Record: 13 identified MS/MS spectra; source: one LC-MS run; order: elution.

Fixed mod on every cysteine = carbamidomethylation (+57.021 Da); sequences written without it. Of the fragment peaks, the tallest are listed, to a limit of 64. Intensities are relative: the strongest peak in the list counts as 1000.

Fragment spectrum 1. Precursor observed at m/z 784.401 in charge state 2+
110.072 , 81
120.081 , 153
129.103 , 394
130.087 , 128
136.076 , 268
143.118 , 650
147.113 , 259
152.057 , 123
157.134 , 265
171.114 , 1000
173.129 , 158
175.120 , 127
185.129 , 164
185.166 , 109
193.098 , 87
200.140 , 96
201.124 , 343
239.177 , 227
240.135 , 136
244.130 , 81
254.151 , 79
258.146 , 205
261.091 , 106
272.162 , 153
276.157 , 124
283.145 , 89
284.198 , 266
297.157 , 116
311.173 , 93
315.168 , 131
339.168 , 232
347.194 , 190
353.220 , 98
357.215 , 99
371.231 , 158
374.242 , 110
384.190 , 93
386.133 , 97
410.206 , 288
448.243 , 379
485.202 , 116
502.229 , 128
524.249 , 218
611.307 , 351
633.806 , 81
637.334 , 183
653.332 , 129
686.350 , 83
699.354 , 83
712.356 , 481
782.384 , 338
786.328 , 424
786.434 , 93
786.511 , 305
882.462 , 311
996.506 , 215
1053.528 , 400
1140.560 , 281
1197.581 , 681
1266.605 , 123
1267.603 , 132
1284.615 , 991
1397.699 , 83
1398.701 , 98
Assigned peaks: 129.103 = y1-H2O; 130.087 = y1-NH3; 136.076 = Y immonium; 143.118 = a2; 147.113 = y1; 157.134 = internal AI-CO; 171.114 = b2; 173.129 = internal IS-CO; 185.129 = internal AI; 201.124 = internal IS; 254.151 = internal AIS-H2O; 258.146 = y2-H2O; 272.162 = internal AIS; 276.157 = y2; 284.198 = b3; 347.194 = y3; 353.220 = b4-H2O; 371.231 = b4; 448.243 = y4; 611.307 = y5; 633.806 = y13-H2O++; 686.350 = b8; 699.354 = y14++; 712.356 = y6; 882.462 = y8; 996.506 = y9; 1053.528 = y10; 1140.560 = y11; 1197.581 = y12; 1266.605 = y13-H2O; 1267.603 = y13-H2O iso1; 1284.615 = y13; 1397.699 = y14; 1398.701 = y14 iso1
Plausible peptides:
1) VAISGSGNVATYTAEK [firm, 99%]

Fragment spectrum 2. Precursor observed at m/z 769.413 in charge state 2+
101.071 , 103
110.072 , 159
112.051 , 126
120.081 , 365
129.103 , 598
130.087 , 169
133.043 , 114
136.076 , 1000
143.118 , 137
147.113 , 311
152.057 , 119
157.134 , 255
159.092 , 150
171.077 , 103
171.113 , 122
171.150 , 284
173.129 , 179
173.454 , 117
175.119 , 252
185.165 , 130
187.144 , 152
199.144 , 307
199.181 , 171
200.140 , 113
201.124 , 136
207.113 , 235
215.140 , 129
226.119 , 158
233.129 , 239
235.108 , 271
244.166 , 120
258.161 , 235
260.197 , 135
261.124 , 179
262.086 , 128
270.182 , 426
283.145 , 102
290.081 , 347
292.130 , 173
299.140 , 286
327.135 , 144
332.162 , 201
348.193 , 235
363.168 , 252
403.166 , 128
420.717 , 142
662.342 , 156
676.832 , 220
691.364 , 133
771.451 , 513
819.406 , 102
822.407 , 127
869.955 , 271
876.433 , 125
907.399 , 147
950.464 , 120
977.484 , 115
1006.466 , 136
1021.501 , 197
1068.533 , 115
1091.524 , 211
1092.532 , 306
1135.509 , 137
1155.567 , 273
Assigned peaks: 129.103 = y1-H2O; 130.087 = y1-NH3; 136.076 = Y immonium; 147.113 = y1; 171.150 = a2; 199.144 = b2; 200.140 = y2-H2O; 201.124 = y2-NH3; 270.182 = b3; 1068.533 = y11; 1155.567 = y12
Plausible peptides:
1) VVAISGSGNVATYTAK [good, 90%]

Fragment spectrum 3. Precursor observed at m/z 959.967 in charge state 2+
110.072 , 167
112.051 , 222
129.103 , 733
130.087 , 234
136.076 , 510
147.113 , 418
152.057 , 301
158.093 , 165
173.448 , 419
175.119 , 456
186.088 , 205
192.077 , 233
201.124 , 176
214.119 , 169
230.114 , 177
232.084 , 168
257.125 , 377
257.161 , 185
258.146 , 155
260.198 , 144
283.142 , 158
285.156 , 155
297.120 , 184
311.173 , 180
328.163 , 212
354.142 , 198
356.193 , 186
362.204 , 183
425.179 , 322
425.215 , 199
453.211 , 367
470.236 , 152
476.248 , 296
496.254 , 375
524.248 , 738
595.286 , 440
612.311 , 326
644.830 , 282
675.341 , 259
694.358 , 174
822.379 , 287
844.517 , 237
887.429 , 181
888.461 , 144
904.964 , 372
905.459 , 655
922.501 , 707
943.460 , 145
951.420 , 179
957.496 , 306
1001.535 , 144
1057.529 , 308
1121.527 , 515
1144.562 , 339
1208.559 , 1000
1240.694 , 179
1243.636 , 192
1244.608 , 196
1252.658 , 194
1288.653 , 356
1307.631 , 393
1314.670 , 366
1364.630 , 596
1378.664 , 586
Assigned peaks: 129.103 = y1-H2O; 130.087 = y1-NH3; 147.113 = y1; 186.088 = internal AGG; 214.119 = internal GGV; 257.125 = b3; 257.161 = y2-H2O; 258.146 = y2-NH3; 285.156 = internal AGGV; 328.163 = b4; 362.204 = y3; 425.179 = b6-NH3; 476.248 = y4; 524.248 = b7-NH3; 595.286 = b8-NH3; 612.311 = b8; 675.341 = y6; 694.358 = b9-NH3; 822.379 = y7; 887.429 = y8-CH4SO; 951.420 = y8; 1057.529 = y10-CH4SO; 1121.527 = y10; 1144.562 = y11-CH4SO; 1208.559 = y11; 1243.636 = y12-CH4SO; 1307.631 = y12; 1314.670 = y13-CH4SO; 1378.664 = y13
Plausible peptides:
1) AANAGGVAVSGLEM(+15.99)AQNSQK [firm, 99%]

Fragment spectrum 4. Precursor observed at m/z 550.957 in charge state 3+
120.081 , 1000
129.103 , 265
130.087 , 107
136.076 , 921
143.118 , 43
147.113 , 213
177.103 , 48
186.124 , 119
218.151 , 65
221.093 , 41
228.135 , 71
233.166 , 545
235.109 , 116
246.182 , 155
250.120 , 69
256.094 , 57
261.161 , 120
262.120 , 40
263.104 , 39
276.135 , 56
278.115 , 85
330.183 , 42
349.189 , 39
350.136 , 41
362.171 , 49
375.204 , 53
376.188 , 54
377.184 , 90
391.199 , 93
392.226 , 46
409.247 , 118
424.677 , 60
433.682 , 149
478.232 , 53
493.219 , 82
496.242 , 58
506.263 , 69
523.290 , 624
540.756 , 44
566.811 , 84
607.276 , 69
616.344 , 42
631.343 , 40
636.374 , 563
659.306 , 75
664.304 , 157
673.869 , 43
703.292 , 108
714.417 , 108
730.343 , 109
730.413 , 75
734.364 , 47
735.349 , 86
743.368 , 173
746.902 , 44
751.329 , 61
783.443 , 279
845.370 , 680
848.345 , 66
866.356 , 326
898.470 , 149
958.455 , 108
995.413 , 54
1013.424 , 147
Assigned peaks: 120.081 = F immonium; 136.076 = Y immonium; 278.115 = internal GYG; 566.811 = y11++; 616.344 = y12++; 664.304 = y6; 735.349 = y7; 746.902 = y14++
Plausible peptides:
1) GTFNVVAVKAPGYGDR [good, 90%]
Likely interfering peptide: YGKEEGSDFINYVK, 3+, precursor 550.27. Ions: 147.113 = y1; 221.093 = b2; 246.182 = y2; 349.189 = b3; 409.247 = y3; 478.232 = b4; 523.290 = y4; 607.276 = b5; 636.374 = y5; 751.329 = b7; 783.443 = y6; 866.356 = b8; 898.470 = y7; 1013.424 = b9

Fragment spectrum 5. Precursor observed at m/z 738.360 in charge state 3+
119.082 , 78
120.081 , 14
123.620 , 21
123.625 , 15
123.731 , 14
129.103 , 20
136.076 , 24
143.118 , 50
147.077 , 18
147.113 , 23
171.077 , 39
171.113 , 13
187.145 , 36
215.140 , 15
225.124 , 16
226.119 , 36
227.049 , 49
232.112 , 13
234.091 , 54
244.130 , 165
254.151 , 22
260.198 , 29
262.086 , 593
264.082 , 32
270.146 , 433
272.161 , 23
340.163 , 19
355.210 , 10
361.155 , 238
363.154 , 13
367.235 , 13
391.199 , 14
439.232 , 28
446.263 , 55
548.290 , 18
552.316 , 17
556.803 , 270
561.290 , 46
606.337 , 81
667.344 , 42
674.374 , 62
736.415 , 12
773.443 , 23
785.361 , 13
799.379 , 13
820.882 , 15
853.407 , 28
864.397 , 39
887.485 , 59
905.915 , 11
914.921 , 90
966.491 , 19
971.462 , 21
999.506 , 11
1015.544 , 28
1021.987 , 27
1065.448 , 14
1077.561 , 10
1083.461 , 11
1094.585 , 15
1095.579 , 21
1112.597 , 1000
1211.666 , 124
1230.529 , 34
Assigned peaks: 129.103 = y1-H2O; 143.118 = a2; 147.113 = y1; 171.113 = b2; 254.151 = b3-H2O; 272.161 = b3; 355.210 = y3; 367.235 = b4-H2O; 785.361 = y13++; 820.882 = y14++; 864.397 = y15++; 905.915 = y16-H2O++; 914.921 = y16++; 971.462 = y17++; 1021.987 = y18++
Plausible peptides:
1) GITITSAATTCHWTLEDHAK [good, 90%]
Likely interfering peptide: TCVPQNVIDGELK, 2+, precursor 736.87. Ions: 260.198 = y2; 262.086 = b2; 361.155 = b3; 446.263 = y4; 561.290 = y5; 674.374 = y6; 773.443 = y7; 799.379 = b7; 887.485 = y8; 1015.544 = y9; 1112.597 = y10; 1211.666 = y11

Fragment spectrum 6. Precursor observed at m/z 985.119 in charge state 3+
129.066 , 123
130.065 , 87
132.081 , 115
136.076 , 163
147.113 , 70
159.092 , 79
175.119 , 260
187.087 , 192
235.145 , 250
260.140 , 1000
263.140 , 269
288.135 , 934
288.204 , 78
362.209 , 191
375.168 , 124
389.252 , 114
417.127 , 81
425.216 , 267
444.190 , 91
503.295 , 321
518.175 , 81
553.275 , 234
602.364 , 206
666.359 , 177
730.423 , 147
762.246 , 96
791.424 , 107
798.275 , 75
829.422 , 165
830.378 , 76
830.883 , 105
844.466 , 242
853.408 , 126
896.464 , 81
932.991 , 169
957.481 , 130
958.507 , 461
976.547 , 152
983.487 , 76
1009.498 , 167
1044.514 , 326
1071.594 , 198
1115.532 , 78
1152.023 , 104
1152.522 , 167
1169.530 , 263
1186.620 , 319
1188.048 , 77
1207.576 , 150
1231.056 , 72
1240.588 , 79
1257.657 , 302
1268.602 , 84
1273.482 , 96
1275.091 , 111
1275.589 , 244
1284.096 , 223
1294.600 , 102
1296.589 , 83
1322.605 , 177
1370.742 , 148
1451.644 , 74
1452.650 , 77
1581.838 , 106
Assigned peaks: 136.076 = Y immonium; 147.113 = y1; 235.145 = a2; 263.140 = b2; 362.209 = b3; 830.378 = y14++; 830.883 = y14++ iso1; 853.408 = y7; 1009.498 = y9; 1152.023 = y20++; 1152.522 = y20++ iso1; 1169.530 = y10; 1231.056 = y22++; 1268.602 = y11; 1294.600 = b12; 1296.589 = y23++
Plausible peptides:
1) YVVMSAPSKDDTPM(+15.99)FVCGVNQDSYVK [good, 90%]

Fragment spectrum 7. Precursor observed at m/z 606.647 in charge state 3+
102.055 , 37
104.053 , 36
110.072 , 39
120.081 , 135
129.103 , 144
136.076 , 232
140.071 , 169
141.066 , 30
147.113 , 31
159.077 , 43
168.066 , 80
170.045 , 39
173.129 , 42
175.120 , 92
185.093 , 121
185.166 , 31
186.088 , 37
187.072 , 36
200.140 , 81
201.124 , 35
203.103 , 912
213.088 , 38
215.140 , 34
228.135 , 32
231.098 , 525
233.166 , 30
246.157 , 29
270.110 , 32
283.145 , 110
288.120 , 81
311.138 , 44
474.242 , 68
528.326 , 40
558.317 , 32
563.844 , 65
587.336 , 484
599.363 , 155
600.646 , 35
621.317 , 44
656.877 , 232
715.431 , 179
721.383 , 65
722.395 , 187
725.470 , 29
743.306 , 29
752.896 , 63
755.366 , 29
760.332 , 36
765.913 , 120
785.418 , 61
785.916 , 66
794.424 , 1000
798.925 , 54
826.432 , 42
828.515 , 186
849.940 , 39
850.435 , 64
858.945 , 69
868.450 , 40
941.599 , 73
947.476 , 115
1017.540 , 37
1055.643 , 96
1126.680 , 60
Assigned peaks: 102.055 = E immonium; 104.053 = M immonium; 159.077 = internal EG-CO; 175.120 = y1; 186.088 = internal AN; 187.072 = internal EG; 200.140 = internal NL-CO; 203.103 = a2; 213.088 = b2-H2O; 228.135 = internal NL; 231.098 = b2; 246.157 = y2; 270.110 = b3-H2O; 288.120 = b3; 528.326 = y9++; 563.844 = y10++; 587.336 = y5; 599.363 = y11++; 600.646 = precursor-H2O+++; 656.877 = y12++; 715.431 = y6; 722.395 = y13++; 765.913 = y14++; 785.418 = y15-H2O++; 785.916 = y15-NH3++; 794.424 = y15++; 828.515 = y7; 849.940 = y16-H2O++; 850.435 = y16-NH3++; 858.945 = y16++; 941.599 = y8; 1055.643 = y9; 1126.680 = y10
Plausible peptides:
1) TEGSMDAANLLKPMLAR [firm, 99%]
Likely interfering peptide: YFGLHHLPEGGWVFR, 3+, precursor 605.64. Ions: 311.138 = b2; 721.383 = y6; 755.366 = b6; 868.450 = b7; 947.476 = y8

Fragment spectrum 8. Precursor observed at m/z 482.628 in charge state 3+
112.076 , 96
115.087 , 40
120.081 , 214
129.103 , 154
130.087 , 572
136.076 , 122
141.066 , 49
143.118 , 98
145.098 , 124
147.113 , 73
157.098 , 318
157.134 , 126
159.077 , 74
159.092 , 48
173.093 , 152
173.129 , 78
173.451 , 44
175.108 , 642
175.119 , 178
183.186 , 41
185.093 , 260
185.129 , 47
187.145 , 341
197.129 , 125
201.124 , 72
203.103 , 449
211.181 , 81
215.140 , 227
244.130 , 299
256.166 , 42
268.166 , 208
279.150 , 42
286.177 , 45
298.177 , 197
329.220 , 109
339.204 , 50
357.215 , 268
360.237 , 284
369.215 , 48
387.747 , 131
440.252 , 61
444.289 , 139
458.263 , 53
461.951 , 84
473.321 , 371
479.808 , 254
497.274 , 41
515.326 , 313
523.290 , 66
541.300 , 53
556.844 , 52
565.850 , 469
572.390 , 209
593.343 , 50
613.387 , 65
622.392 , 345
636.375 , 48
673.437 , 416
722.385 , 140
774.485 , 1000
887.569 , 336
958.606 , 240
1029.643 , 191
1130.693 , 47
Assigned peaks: 145.098 = internal TA-CO; 157.134 = internal AI-CO; 173.093 = internal TA; 173.129 = internal TV-CO; 175.108 = a2; 175.119 = y1; 185.093 = b2-H2O; 185.129 = internal AI; 187.145 = internal TL-CO; 197.129 = internal TL-H2O; 201.124 = internal TV; 203.103 = b2; 215.140 = internal TL; 244.130 = internal TAA; 256.166 = internal AAI; 268.166 = internal LTA-H2O; 286.177 = internal LTA; 298.177 = b3-H2O; 357.215 = internal LTAA; 360.237 = y3; 387.747 = y7++; 444.289 = y8++; 473.321 = y4; 479.808 = y9++; 515.326 = y10++; 541.300 = b6-H2O; 556.844 = y11-H2O++; 565.850 = y11++; 572.390 = y5; 613.387 = y12-H2O++; 622.392 = y12++; 673.437 = y6; 774.485 = y7; 887.569 = y8; 958.606 = y9; 1029.643 = y10; 1130.693 = y11
Plausible peptides:
1) TTLTAAITTVLGKR [firm, 99%]

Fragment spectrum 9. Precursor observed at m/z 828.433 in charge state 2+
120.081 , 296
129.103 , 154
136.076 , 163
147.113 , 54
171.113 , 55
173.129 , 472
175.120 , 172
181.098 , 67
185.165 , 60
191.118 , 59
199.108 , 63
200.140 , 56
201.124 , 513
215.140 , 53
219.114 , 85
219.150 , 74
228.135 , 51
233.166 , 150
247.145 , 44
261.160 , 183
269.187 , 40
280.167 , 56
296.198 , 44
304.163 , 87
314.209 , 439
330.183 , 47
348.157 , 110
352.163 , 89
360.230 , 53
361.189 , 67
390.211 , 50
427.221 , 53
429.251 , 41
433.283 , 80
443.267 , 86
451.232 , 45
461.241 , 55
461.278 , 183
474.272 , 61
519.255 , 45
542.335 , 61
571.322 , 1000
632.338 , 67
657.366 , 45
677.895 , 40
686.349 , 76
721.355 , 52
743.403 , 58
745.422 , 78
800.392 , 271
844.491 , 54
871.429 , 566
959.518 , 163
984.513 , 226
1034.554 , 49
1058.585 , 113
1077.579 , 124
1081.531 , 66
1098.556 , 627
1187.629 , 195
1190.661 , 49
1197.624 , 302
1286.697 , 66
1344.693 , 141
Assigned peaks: 175.120 = y1; 352.163 = b4-H2O; 390.211 = y4; 451.232 = b5-H2O; 519.255 = y5; 632.338 = y6; 745.422 = y7; 844.491 = y8; 959.518 = y9; 1058.585 = y10; 1187.629 = y11; 1286.697 = y12
Plausible peptides:
1) GNPTVEVDVILESGAR [good, 90%]

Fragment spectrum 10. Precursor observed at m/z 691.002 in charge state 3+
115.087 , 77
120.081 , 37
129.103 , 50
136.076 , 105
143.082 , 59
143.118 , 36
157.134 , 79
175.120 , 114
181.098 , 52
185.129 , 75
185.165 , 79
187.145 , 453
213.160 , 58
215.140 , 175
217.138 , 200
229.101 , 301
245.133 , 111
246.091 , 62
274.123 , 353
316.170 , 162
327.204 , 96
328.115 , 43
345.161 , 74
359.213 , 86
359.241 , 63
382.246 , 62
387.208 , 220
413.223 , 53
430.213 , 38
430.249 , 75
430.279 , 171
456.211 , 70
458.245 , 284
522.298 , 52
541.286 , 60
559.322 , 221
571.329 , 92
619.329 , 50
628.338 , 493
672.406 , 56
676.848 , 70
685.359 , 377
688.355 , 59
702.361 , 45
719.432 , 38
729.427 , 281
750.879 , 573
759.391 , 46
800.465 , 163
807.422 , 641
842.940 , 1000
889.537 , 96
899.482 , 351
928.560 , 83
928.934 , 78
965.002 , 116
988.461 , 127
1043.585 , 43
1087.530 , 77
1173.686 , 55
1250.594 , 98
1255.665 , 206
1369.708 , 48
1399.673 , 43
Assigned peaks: 120.081 = F immonium; 136.076 = Y immonium; 175.120 = y1; 187.145 = a2; 215.140 = b2; 541.286 = y5; 688.355 = y6; 759.391 = y7; 928.934 = y17++; 988.461 = y9; 1087.530 = y10; 1250.594 = y11
Plausible peptides:
1) TLASYADVYVNDAFGTAHR [good, 90%]
Likely interfering peptide: AAMLAIMNPDDKAGLEAALR, 3+, precursor 691.03. Ions: 143.082 = b2; 274.123 = b3; 359.241 = y3; 387.208 = b4; 430.279 = y4; 458.245 = b5; 559.322 = y5; 571.329 = b6; 672.406 = y6; 729.427 = y7; 800.465 = y8; 928.560 = y9; 1043.585 = y10; 1255.665 = y12; 1369.708 = y13; 1399.673 = b14

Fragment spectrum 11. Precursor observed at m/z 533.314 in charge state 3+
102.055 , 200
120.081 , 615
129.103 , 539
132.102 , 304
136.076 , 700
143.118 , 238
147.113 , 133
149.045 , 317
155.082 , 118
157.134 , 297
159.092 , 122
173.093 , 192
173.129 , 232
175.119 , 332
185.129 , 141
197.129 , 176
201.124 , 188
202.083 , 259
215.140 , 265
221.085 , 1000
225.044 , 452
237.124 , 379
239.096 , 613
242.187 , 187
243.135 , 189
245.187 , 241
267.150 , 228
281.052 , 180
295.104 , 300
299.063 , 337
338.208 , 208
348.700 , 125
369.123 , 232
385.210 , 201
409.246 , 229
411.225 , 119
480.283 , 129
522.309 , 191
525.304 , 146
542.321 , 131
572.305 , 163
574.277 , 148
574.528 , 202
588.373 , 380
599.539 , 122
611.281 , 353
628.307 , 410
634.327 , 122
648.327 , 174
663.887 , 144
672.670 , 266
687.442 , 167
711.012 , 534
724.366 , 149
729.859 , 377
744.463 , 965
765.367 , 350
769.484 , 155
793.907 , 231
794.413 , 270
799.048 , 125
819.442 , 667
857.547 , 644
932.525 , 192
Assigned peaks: 129.103 = y1-H2O; 147.113 = y1; 201.124 = y2-NH3; 202.083 = b2; 588.373 = y6; 611.281 = b7-NH3; 628.307 = b7; 687.442 = y7; 724.366 = b8-NH3; 744.463 = y8; 857.547 = y9
Plausible peptides:
1) SNLGANAILGVSLAVAK [good, 90%]

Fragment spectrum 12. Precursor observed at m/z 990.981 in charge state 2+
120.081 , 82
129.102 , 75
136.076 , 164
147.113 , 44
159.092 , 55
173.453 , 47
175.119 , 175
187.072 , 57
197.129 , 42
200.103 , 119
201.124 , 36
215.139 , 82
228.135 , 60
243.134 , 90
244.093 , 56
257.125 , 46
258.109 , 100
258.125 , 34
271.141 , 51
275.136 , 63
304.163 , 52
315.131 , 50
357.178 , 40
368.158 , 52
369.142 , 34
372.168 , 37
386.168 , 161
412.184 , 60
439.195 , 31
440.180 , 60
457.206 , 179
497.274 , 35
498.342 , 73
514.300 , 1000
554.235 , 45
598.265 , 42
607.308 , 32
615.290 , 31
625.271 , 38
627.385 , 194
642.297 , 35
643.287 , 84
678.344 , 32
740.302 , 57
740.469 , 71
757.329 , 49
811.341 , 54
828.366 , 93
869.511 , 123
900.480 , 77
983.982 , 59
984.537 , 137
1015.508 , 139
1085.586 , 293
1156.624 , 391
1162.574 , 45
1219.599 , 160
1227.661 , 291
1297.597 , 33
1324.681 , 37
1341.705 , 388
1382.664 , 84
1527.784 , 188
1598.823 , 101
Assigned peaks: 120.081 = F immonium; 136.076 = Y immonium; 175.119 = y1; 215.139 = a2; 243.134 = b2; 498.342 = y4; 900.480 = y8; 1015.508 = y9; 1162.574 = y10; 1219.599 = y11; 1382.664 = y12
Plausible peptides:
1) ELLNEYGFDGDETPIIR [firm, 98%]

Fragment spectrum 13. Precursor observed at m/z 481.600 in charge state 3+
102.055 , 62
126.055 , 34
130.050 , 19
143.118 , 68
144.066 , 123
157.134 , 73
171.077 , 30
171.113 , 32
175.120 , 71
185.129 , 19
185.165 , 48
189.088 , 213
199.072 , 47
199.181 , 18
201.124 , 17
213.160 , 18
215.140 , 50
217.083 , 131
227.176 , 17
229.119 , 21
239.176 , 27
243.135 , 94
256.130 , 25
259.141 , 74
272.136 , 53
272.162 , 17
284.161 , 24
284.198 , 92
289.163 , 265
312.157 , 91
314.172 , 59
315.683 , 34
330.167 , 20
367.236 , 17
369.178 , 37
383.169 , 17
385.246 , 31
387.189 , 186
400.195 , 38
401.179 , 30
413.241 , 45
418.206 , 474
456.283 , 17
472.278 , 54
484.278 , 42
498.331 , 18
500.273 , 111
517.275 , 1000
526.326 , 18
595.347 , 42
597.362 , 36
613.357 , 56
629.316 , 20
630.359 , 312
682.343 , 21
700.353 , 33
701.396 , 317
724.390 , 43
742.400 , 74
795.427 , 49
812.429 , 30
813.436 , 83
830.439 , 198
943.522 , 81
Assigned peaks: 102.055 = E immonium; 143.118 = internal LG-CO; 157.134 = internal AI-CO; 171.113 = internal LG; 175.120 = y1; 185.129 = internal AI; 185.165 = internal IV-CO; 189.088 = a2; 199.072 = b2-H2O; 199.181 = internal IL-CO; 201.124 = internal VE-CO; 213.160 = internal IV; 215.140 = internal TL; 217.083 = b2; 227.176 = internal IL; 229.119 = internal VE; 243.135 = internal LE; 259.141 = y4++; 272.136 = y2-NH3; 272.162 = internal TLG; 284.198 = internal LGI; 289.163 = y2; 312.157 = b3-H2O; 314.172 = internal LEA; 315.683 = y5++; 330.167 = b3; 369.178 = b4-H2O; 385.246 = internal TLGI; 387.189 = b4; 400.195 = y3-H2O; 401.179 = y3-NH3; 413.241 = internal GILE; 418.206 = y3; 472.278 = a5; 500.273 = b5; 517.275 = y4; 595.347 = b6-H2O; 613.357 = b6; 630.359 = y5; 701.396 = y6; 724.390 = b7-H2O; 742.400 = b7; 795.427 = b8-H2O; 812.429 = y7-H2O; 813.436 = b8; 830.439 = y7; 943.522 = y8
Plausible peptides:
1) DTLGILEAIVENR [firm, 99%]

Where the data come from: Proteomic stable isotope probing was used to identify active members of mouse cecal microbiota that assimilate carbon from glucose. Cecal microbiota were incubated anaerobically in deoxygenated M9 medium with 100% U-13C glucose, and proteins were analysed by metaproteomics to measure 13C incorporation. Digest: trypsin. Fragmentation: HCD; instrument: Orbitrap Fusion Lumos.